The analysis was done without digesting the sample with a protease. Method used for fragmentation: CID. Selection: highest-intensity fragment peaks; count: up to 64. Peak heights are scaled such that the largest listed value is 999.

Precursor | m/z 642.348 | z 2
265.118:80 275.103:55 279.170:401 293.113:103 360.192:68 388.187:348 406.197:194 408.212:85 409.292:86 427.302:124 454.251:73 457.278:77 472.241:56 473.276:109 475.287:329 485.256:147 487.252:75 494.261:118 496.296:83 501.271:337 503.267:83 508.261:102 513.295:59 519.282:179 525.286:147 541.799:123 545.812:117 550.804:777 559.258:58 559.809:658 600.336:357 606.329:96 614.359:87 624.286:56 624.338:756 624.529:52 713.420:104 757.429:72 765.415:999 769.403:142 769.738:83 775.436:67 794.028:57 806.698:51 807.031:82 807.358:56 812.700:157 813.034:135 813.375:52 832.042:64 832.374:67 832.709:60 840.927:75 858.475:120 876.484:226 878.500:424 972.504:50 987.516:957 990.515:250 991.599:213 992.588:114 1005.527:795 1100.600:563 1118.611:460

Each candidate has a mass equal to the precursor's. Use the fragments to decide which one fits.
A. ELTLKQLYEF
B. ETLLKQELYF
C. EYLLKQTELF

Best fit: C

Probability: 99%
Ions assigned: 265.118 = a2 | 275.103 = b2-H2O | 279.170 = y2 | 293.113 = b2 | 388.187 = b3-H2O | 406.197 = b3 | 408.212 = y3 | 472.241 = internal QTEL | 487.252 = internal KQTE | 494.261 = b8-H2O 2+ | 496.296 = y8 2+ | 501.271 = b4-H2O | 503.267 = b8 2+ | 519.282 = b4 | 550.804 = b9-H2O 2+ | 559.809 = b9 2+ | 757.429 = b6-H2O | 765.415 = y6 | 775.436 = b6 | 858.475 = b7-H2O | 876.484 = b7 | 878.500 = y7 | 987.516 = b8-H2O | 1005.527 = b8 | 1100.600 = b9-H2O | 1118.611 = b9